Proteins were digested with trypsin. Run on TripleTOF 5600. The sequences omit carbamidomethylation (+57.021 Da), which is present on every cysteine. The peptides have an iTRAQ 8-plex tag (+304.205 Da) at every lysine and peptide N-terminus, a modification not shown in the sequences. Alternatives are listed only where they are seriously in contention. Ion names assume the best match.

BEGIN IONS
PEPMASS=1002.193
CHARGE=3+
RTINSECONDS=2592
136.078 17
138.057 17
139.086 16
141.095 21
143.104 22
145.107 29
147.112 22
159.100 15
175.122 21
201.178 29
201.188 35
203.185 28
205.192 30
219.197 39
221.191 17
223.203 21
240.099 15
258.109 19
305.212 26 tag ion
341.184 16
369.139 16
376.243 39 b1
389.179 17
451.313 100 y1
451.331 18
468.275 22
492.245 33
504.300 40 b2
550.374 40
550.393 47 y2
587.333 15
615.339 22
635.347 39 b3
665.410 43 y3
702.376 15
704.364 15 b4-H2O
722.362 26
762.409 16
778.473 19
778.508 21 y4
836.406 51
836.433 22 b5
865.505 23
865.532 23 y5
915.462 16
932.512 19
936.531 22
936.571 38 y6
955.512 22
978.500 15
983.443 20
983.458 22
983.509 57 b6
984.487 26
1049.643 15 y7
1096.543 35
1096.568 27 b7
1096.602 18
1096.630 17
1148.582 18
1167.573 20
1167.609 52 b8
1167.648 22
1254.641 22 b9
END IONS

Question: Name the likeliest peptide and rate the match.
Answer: {"AQMSNFLASTTNQQEIASLDVK": "almost certain"}

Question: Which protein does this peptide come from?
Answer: DM2 domain-containing protein (SMARCD2, A0ABI7XD30), residues 381 to 402.

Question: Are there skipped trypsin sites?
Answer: No site was missed.